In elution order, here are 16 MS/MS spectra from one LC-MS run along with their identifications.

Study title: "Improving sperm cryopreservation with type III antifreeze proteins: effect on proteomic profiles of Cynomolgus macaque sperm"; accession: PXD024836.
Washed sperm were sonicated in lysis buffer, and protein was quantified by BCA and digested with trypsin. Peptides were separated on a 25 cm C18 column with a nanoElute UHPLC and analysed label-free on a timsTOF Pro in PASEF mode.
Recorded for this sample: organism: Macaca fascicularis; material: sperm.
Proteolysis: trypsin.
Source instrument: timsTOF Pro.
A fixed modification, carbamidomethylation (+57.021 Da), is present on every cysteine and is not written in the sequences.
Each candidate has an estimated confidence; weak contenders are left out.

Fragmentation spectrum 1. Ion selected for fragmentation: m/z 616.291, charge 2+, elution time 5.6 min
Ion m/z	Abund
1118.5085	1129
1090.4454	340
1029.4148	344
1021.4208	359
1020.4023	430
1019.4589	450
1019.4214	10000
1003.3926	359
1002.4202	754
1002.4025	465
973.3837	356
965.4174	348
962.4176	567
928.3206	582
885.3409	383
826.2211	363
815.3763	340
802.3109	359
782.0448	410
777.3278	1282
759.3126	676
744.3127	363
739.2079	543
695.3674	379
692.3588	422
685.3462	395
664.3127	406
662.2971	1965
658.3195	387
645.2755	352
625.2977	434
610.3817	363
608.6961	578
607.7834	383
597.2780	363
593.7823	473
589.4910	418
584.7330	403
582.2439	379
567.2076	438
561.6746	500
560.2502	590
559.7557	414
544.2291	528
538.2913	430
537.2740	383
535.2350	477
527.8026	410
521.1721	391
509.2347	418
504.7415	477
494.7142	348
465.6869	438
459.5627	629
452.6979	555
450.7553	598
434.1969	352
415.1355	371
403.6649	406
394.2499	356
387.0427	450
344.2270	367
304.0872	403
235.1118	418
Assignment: IVGGQDTQEER
Match confidence: 0.90
Modified residues: none
Stretches of unproven order: G4-Q5, D6-R11
Fragment assignments: 777.33 y6, 962.42 y8, 1019.42 y9, 1118.51 y10, 559.76 y10++, 544.23 y4-NH3, 645.28 y5-NH3, 759.31 y6-H2O, 1002.42 y9-NH3, 607.78 parent-NH3++

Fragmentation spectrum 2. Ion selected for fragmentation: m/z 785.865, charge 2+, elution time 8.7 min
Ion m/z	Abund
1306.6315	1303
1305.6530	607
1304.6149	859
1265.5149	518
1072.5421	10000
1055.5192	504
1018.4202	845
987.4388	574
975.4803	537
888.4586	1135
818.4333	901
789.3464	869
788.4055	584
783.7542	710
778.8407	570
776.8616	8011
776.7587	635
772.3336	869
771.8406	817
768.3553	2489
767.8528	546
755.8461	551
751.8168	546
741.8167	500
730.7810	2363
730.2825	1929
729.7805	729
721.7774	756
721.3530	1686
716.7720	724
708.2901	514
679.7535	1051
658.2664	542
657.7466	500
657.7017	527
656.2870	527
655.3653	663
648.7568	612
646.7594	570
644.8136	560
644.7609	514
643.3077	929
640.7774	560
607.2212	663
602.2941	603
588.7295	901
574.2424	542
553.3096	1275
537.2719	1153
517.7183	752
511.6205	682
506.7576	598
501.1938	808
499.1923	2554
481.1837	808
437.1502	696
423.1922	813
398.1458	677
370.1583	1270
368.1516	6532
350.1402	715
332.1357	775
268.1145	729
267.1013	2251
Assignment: EHTMPSAYTQHLR
Match confidence: 0.90
Modified residues: none
Stretches of unproven order: H2-T3, P5-S6, A7-T9, Q10-R13
Fragment assignments: 553.31 y4, 888.46 y7, 1072.54 y9, 602.29 y10++, 721.35 y12++, 368.15 b3, 499.19 b4, 1018.42 b9, 1055.52 y9-NH3, 350.14 b3-H2O, 481.18 b4-H2O, 1265.51 b11-H2O, 776.86 parent-H2O++

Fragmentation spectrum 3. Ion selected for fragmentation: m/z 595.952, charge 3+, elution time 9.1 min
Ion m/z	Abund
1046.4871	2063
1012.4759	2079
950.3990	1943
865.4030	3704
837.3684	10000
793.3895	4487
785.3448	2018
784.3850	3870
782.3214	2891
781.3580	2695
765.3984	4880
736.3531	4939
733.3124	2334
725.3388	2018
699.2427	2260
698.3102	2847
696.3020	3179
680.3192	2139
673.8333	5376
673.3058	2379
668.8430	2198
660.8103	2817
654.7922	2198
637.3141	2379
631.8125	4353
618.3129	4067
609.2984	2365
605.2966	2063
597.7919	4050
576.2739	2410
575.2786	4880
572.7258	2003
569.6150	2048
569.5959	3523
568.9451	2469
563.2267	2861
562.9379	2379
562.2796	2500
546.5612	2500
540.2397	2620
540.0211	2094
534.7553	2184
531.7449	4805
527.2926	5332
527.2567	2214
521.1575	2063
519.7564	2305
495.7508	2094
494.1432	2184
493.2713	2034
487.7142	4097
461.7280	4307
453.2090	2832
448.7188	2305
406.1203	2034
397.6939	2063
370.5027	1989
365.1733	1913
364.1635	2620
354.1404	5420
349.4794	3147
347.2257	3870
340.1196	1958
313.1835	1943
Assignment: HLLYEHQNNLTEM(ox)K
Match confidence: 0.90
Modified residues: oxidation on M13
Stretches of unproven order: H1-Y4, E5-H6, T11-K14
Fragment assignments: 637.31 y5, 865.40 y7, 527.29 b4, 793.39 b6, 575.28 b9++, 631.81 b10++, 673.83 b11-NH3++, 765.40 a6
Further peaks fit a co-eluting peptide: SEHGWVMCGK (2+, m/z 595.75): 354.14 b3, 364.16 y3, 696.30 b6, 837.37 y7

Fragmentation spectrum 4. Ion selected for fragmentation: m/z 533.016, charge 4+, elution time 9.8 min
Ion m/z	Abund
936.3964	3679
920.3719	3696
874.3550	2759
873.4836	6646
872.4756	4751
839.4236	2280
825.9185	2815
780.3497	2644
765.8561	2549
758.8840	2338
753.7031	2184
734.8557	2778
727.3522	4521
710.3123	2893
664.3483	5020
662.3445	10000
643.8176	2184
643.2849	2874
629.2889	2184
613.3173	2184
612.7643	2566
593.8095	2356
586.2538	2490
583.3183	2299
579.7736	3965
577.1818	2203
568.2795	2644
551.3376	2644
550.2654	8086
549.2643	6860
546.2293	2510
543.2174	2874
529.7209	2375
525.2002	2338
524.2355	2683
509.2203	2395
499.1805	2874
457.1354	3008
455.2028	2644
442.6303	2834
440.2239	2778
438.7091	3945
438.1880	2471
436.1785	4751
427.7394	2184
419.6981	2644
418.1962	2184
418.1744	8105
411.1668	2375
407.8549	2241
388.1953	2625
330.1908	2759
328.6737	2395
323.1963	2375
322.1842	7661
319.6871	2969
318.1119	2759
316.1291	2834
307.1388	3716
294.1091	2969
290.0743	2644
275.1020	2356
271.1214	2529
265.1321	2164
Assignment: ALHQYNQQHHPLLLECK
Match confidence: 0.99
Modified residues: only the fixed ones
Stretches of unproven order: A1-H3, Q4-Y5, Q7-H10, P11-L12, C16-K17
Fragment assignments: 307.14 y2, 436.18 y3, 549.26 y4, 662.34 y5, 872.48 y7, 758.88 y12++, 322.18 b3, 613.32 b5, 727.35 b6, 629.29 b10++, 418.17 y3-H2O, 427.74 y7-H2O++, 710.31 b6-NH3, 419.70 b7-NH3++

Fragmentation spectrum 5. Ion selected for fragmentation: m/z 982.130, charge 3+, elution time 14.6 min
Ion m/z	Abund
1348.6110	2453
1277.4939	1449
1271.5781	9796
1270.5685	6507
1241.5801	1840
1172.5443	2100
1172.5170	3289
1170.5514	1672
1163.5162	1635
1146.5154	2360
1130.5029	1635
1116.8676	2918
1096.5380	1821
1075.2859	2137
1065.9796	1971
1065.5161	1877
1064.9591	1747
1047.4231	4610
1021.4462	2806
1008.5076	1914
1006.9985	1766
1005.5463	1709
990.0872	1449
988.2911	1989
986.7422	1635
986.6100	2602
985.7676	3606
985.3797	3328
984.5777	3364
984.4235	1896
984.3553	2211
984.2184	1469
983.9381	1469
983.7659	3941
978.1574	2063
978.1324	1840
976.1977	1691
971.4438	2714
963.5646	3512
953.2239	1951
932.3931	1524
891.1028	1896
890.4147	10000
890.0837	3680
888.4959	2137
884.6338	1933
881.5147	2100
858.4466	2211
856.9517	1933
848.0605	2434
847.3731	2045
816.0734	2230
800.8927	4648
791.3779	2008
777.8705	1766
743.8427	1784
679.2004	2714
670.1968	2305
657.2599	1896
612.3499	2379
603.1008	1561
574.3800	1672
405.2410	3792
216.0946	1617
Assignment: IYKPVSQAGSQQSSHLSVDDSENPSQR
Match confidence: 0.90
Modified residues: none
Stretches of unproven order: I1-Y2, P4-V5, S6-Q7, A8-S17, D20-E22, N23-R27
Fragment assignments: 932.39 y8, 1047.42 y9, 1146.52 y10, 1064.96 y20++, 1172.52 y22++, 1270.57 y24++, 890.08 y25+++, 405.24 b3, 1007.00 b19++, 1172.54 b22++, 1163.52 y22-H2O++, 791.38 b15-NH3++, 890.41 y25+++ isotope

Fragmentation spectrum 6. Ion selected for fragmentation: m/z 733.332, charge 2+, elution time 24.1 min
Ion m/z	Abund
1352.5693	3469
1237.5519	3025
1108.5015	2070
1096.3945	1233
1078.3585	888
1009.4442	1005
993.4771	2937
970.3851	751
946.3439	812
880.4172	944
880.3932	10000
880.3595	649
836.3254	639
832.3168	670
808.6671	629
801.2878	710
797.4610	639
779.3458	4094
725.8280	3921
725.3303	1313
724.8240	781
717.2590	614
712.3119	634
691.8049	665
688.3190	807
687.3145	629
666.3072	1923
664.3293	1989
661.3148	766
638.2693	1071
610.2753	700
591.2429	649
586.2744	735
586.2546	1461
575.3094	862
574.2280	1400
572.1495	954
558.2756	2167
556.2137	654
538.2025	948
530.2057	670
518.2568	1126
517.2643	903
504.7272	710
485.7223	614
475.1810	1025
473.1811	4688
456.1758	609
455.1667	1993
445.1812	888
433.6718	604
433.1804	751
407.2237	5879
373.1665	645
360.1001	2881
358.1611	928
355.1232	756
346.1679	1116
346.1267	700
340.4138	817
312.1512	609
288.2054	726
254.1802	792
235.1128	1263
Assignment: IDEDITDEQPYK
Match confidence: 0.99
Modified residues: none
Stretches of unproven order: E8-Q9, P10-K12
Fragment assignments: 407.22 y3, 664.33 y5, 779.35 y6, 880.39 y7, 993.48 y8, 1108.50 y9, 1237.55 y10, 1352.57 y11, 358.16 b3, 473.18 b4, 586.27 b5, 687.31 b6, 518.26 y4-NH3, 610.28 y10-H2O++, 455.17 b4-H2O, 724.82 parent-NH3++, 360.10 internal DED, 725.33 parent-NH3++ isotope

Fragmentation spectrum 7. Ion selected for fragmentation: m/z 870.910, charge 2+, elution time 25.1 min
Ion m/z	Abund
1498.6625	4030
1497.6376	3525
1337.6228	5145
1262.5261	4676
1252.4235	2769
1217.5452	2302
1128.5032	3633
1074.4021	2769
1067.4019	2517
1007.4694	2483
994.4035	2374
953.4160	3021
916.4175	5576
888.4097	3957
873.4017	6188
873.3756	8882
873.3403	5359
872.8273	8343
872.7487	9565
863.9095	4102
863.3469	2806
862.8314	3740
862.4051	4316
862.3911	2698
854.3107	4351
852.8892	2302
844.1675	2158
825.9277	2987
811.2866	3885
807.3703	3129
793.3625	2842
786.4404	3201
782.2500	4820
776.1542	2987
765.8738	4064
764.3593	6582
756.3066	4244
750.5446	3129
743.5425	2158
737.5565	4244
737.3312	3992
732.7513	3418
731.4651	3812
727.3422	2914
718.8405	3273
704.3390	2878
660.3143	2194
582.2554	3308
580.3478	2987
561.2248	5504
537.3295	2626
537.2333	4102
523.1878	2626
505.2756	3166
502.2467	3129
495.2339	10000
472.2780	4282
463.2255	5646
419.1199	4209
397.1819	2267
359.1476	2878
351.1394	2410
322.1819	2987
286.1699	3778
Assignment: NVGHSSPGPCYLLDPK
Match confidence: 0.90
Modified residues: only the fixed ones
Stretches of unproven order: N1-V2, G3-S5, P7-L12, L13-K16
Fragment assignments: 472.28 y4, 764.36 y14++, 495.23 b5, 582.26 b6, 727.34 y13-NH3++, 862.41 parent-NH3++

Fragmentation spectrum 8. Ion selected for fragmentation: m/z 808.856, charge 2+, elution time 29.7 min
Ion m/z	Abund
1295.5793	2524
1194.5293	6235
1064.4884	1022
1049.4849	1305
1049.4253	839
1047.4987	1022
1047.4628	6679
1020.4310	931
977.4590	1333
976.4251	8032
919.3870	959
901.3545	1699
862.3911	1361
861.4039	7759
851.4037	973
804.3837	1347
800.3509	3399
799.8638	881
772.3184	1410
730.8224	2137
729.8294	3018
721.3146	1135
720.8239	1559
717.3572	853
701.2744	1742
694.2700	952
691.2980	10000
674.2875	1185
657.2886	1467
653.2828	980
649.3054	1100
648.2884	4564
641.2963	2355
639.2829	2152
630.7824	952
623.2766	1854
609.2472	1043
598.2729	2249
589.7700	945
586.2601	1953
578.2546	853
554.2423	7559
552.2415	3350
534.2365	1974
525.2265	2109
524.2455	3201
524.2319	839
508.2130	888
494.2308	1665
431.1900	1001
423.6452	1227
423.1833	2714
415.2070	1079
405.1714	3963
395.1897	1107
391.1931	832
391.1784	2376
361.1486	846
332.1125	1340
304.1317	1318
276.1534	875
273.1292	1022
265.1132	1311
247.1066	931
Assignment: GTYTFADGLHYDEK
Match confidence: 0.99
Modified residues: none
Stretches of unproven order: G1-T2, E13-K14
Fragment assignments: 276.15 y2, 391.18 y3, 554.24 y4, 691.30 y5, 804.38 y6, 861.40 y7, 976.43 y8, 1047.46 y9, 524.23 y9++, 1194.53 y10, 1295.58 y11, 648.29 y11++, 729.83 y12++, 423.18 b4, 641.30 b6, 639.28 y11-H2O++, 720.82 y12-H2O++, 721.31 y12-NH3++, 304.13 b3-H2O, 405.17 b4-H2O, 552.24 b5-H2O, 623.28 b6-H2O, 395.19 a4, 799.86 parent-H2O++, 800.35 parent-NH3++

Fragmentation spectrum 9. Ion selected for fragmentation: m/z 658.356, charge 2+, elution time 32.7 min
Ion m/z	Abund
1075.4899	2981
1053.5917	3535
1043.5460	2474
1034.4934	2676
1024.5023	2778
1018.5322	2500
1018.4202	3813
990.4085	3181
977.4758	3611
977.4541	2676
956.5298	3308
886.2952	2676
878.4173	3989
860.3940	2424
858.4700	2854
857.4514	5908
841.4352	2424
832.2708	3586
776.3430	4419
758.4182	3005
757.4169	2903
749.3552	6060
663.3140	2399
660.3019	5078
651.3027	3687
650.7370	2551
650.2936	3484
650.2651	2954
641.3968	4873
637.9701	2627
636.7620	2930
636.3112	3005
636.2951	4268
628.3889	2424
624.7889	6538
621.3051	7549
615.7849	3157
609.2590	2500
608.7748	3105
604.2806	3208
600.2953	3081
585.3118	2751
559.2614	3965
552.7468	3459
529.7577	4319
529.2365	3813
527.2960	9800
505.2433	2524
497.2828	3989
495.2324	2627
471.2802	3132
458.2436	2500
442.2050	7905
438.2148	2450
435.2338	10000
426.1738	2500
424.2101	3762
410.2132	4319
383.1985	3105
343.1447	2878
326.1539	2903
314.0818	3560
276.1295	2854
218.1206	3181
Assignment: YVPVTDVAPLNK
Match confidence: 0.90
Modified residues: none
Stretches of unproven order: Y1-V2, V4-D6, V7-K12
Fragment assignments: 641.40 y6, 956.53 y9, 1053.59 y10, 527.30 y10++

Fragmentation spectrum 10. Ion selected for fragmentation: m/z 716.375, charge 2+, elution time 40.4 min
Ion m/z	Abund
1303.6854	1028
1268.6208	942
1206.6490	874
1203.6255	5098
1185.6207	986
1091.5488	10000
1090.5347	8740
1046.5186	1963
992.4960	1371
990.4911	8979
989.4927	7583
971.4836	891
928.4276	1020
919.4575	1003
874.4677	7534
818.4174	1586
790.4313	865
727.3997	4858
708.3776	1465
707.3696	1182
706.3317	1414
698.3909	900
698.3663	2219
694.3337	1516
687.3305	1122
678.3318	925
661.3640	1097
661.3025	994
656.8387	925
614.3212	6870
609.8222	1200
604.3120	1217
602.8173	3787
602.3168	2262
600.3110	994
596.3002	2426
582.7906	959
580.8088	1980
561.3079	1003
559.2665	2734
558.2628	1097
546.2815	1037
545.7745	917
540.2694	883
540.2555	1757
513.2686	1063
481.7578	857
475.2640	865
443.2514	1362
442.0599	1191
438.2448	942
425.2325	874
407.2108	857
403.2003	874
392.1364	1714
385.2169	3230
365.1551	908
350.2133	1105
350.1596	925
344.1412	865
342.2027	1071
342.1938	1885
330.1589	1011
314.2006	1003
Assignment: EVITDFLTQTHK
Match confidence: 0.99
Modified residues: none
Stretches of unproven order: E1-V2, T10-K12
Fragment assignments: 385.22 y3, 513.27 y4, 614.32 y5, 727.40 y6, 874.47 y7, 989.49 y8, 1090.53 y9, 545.77 y9++, 1203.63 y10, 602.32 y10++, 342.20 b3, 443.25 b4, 558.26 b5, 818.42 b7, 919.46 b8, 596.30 y5-H2O, 971.48 y8-H2O, 1185.62 y10-H2O, 425.23 b4-H2O, 540.27 b5-H2O, 687.33 b6-H2O, 1268.62 b11-NH3, 314.20 a3, 790.43 a7, 707.37 parent-H2O++, 546.28 y9++ isotope, 990.49 y8 isotope

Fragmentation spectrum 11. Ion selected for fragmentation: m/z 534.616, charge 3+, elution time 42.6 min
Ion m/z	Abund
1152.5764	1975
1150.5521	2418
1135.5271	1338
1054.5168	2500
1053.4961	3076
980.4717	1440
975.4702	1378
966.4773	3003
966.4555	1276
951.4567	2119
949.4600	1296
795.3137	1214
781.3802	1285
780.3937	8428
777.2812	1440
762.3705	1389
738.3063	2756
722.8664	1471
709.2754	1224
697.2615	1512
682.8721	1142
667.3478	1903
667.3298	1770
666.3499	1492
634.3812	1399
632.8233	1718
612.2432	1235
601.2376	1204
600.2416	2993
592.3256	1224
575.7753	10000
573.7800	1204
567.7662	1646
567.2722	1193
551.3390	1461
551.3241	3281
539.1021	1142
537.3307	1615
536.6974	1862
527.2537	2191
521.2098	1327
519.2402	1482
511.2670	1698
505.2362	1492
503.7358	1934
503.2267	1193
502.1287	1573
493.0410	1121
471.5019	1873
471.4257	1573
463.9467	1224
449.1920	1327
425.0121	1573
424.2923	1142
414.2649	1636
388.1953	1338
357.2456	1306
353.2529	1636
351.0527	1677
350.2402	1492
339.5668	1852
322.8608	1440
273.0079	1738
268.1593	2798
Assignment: APLGIPSWNDHGPLK
Match confidence: 0.99
Modified residues: none
Stretches of unproven order: A1-I5, P13-K15
Fragment assignments: 357.25 y3, 414.26 y4, 551.32 y5, 666.35 y6, 780.39 y7, 966.48 y8, 1053.50 y9, 527.25 y9++, 1150.55 y10, 575.78 y10++, 567.27 y10-NH3++

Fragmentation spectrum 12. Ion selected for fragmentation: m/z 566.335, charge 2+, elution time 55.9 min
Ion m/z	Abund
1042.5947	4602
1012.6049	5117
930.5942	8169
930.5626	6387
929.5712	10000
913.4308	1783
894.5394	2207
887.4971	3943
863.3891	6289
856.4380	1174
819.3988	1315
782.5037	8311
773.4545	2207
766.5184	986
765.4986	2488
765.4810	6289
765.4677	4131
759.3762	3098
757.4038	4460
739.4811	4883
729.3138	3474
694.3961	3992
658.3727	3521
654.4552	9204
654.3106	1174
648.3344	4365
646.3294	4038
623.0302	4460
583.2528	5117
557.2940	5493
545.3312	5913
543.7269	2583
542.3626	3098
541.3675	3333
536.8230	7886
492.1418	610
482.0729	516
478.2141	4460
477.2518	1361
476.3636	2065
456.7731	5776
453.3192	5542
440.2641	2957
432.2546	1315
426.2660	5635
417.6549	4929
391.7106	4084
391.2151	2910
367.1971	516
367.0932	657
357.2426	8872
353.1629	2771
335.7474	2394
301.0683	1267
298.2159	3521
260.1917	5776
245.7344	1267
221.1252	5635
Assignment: TTFQLALPLK
Match confidence: 0.99
Modified residues: none
Stretches of unproven order: A6-L7, L9-K10
Fragment assignments: 260.19 y2, 357.24 y3, 541.37 y5, 654.46 y6, 782.50 y7, 929.57 y8, 765.48 y7-NH3, 456.77 y8-NH3++, 1012.60 y9-H2O, 757.40 b7-H2O, 426.27 internal QLAL

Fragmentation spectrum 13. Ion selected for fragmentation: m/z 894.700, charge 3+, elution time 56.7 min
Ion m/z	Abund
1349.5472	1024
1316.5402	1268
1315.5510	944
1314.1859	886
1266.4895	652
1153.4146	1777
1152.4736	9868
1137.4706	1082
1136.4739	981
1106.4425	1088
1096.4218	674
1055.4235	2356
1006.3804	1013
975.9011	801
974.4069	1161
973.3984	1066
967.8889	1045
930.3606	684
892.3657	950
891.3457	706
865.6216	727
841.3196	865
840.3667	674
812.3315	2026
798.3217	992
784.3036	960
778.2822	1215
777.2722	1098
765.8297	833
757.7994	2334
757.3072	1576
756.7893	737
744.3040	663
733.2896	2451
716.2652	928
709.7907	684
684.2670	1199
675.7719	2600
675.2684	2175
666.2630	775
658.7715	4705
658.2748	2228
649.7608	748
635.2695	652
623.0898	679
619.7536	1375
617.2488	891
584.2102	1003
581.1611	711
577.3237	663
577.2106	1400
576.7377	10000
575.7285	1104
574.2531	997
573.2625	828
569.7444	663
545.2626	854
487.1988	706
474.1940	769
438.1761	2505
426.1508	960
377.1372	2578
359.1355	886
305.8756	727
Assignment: DFNPVCGTDM(ox)ITYPNECTLCMK
Match confidence: 0.99
Modified residues: oxidation on M10
Stretches of unproven order: D1-N3, G7-T8, N15-E16, C17-L19, C20-K22
Fragment assignments: 438.18 y3, 812.33 y6, 1055.42 y8, 1152.47 y9, 576.74 y9++, 1315.55 y10, 658.27 y10++, 377.14 b3, 474.19 b4, 573.26 b5, 733.29 b6, 891.35 b8, 1006.38 b9, 1153.41 b10, 1266.49 b11, 649.76 y10-NH3++, 1096.42 y18-NH3++, 359.14 b3-H2O, 716.27 b6-NH3, 1349.55 b12-H2O, 545.26 a5

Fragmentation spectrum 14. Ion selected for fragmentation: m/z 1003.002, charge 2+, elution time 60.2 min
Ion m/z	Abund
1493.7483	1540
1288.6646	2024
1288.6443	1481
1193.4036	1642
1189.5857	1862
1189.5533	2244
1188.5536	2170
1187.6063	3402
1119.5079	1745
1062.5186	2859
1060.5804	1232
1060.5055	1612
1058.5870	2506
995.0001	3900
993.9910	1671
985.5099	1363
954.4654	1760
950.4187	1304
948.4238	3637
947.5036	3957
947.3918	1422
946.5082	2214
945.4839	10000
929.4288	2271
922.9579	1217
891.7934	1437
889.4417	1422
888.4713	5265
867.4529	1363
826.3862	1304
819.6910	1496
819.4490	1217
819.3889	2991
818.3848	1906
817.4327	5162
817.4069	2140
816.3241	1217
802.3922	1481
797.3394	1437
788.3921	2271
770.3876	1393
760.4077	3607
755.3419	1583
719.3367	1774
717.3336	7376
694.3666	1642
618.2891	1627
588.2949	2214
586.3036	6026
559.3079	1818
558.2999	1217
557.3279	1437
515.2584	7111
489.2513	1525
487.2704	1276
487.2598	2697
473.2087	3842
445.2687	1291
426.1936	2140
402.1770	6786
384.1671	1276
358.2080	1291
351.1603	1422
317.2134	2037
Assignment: CIGAIAMTELGAGSDLQGIK
Match confidence: 0.99
Modified residues: only the fixed ones
Stretches of unproven order: C1-A4, S14-L16, G18-K20
Fragment assignments: 317.21 y3, 445.27 y4, 760.41 y7, 817.43 y8, 888.47 y9, 945.48 y10, 1058.59 y11, 1187.61 y12, 1288.66 y13, 402.18 b4, 515.26 b5, 586.30 b6, 717.33 b7, 818.38 b8, 1060.51 b10, 1188.55 b12, 384.17 b4-H2O, 929.43 b9-H2O, 558.30 a6, 993.99 parent-H2O++, 1189.55 b12 isotope

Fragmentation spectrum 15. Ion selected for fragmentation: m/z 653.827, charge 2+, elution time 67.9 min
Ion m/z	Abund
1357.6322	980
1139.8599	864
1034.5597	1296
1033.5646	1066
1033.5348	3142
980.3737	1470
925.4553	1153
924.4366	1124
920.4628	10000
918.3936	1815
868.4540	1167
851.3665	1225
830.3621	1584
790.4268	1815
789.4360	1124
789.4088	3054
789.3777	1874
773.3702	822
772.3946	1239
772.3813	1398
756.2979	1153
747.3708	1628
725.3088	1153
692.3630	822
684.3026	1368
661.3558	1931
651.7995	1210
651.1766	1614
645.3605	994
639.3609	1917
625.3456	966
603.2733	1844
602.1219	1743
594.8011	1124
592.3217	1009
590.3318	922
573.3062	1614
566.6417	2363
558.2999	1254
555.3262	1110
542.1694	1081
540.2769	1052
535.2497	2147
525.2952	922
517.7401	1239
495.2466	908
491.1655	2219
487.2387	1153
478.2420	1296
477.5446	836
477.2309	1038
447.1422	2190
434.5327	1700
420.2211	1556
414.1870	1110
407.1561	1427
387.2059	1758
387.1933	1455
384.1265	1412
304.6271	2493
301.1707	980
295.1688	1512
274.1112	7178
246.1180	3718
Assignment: SWIMQALGSWK
Match confidence: 0.99
Modified residues: none
Stretches of unproven order: S1-W2, L7-G8, S9-K11
Fragment assignments: 420.22 y3, 590.33 y5, 661.36 y6, 789.44 y7, 920.46 y8, 1033.56 y9, 387.21 b3, 573.31 y5-NH3, 772.39 y7-NH3, 1034.56 y9 isotope

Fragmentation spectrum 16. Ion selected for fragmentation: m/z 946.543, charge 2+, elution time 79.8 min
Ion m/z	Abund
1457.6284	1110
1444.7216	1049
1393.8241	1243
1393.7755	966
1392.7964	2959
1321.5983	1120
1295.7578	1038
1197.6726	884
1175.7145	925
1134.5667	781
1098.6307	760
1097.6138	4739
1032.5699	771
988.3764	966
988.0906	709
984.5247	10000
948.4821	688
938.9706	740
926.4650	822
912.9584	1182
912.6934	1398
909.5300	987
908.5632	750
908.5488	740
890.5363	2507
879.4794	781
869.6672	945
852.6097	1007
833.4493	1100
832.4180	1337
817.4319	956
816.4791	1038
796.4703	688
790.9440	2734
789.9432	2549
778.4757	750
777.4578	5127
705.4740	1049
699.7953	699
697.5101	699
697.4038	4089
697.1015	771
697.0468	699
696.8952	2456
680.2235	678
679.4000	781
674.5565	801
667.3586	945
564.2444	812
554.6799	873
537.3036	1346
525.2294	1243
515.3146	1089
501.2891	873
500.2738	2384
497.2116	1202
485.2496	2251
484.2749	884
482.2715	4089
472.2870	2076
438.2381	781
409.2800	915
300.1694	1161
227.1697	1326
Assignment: ILSWPVVLPAVDSPLSAK
Match confidence: 0.90
Modified residues: none
Stretches of unproven order: P9-V11, D12-S13, P14-K18
Fragment assignments: 515.31 y5, 984.52 y10, 1097.61 y11, 1295.76 y13, 1392.80 y14, 696.90 y14++, 789.94 y15++, 833.45 y16++, 227.17 b2, 500.27 b4, 908.56 b8, 1175.71 b11, 482.27 b4-H2O, 777.46 b7-H2O, 890.54 b8-H2O, 472.29 a4, 409.28 internal PVVL